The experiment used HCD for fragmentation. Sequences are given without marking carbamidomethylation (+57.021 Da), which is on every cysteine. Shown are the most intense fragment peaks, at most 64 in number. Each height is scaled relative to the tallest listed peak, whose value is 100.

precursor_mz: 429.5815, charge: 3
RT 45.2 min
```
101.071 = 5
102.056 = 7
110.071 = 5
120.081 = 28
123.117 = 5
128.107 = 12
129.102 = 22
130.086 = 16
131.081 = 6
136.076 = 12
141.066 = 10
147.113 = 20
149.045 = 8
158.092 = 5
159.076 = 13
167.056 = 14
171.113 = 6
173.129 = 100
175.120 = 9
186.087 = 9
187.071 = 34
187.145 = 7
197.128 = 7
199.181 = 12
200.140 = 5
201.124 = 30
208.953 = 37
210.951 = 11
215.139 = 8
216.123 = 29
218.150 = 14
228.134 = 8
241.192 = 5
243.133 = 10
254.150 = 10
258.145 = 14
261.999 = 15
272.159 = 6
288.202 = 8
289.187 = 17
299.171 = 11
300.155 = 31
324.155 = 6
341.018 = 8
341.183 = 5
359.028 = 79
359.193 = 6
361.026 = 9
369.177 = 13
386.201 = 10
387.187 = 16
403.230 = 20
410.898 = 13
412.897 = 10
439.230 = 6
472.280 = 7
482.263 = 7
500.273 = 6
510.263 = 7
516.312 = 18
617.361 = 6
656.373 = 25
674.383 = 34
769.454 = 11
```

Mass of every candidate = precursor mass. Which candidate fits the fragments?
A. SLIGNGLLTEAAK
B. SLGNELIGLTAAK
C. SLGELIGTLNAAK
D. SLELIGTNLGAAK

C

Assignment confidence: 0.99
Fragment ions: 102.056 [imm E]; 129.102 [y1-18]; 130.086 [y1-17]; 147.113 [y1]; 173.129 [a2]; 200.140 [y2-18]; 201.124 [b2]; 218.150 [y2]; 258.145 [b3]; 272.159 [y3-17]; 289.187 [y3]; 299.171 [int LNA]; 300.155 [int LGE]; 359.193 [a4]; 369.177 [b4-18]; 386.201 [y4-17]; 387.187 [b4]; 403.230 [y4]; 472.280 [a5]; 482.263 [b5-18]; 500.273 [b5]; 516.312 [y5]; 617.361 [y6]; 656.373 [y7-18]; 674.383 [y7]; 769.454 [y8-18]